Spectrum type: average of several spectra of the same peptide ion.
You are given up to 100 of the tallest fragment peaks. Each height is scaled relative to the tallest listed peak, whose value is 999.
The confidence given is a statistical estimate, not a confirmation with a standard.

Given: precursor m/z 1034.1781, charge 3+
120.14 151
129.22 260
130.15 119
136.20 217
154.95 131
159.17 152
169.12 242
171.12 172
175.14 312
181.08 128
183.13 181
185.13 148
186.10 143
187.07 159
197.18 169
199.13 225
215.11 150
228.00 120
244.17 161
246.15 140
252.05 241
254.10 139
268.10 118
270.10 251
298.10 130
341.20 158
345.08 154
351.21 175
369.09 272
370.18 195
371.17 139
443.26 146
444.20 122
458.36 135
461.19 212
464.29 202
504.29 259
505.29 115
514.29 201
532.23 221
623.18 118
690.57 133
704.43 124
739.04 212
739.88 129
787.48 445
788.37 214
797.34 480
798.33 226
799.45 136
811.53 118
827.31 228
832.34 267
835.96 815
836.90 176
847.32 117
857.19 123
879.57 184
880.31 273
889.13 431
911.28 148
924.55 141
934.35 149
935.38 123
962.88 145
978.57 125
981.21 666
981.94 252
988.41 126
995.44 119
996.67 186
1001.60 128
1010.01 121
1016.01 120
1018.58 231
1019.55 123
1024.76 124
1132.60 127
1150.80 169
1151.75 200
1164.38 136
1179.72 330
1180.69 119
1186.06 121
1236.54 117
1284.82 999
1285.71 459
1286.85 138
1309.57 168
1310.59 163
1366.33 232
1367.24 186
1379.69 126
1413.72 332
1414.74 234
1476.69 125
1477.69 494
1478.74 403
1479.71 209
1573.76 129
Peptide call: APTVYPIGPVISFSPPPTN(deam)TEHPHEC(cam)VR
Conf.: confident, 99%
Mods: deamidation on N19 and carbamidomethylation on C26
Formula: C140H210N36O42S
Calculated mass: 3099.5124 Da
Explained intensity: 30%
Order not fixed by the main ion series: A1-P2, V4-Y5, P9-P16, P17-N19, T20-E21, P23-V27
Matched peaks: 1284.82 (y(23)^2+), 1477.69 (y(12)), 797.34 (y(6)), 787.48 (y(21)^3+), 1478.74 (y(12) isotope), 1179.72 (y(21)^2+), 175.14 (y(1)), 504.29 (a(5)), 270.10 (b(3)), 169.12 (b(2)), 798.33 (y(6) isotope), 532.23 (b(5)), 136.20 (imm(Y)), 514.29 (b(5)-H2O), 1151.75 (y(20)^2+), 351.21 (b(4)-H2O), 341.20 (a(4)), 120.14 (imm(F)), 934.35 (y(7)), 1164.38 (y(9)), 1236.54 (y(22)^2+)

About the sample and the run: Species: Zea mays. Fragmentation was carried out by HCD. Fragment masses are of low resolution, good to about 0.5 m/z.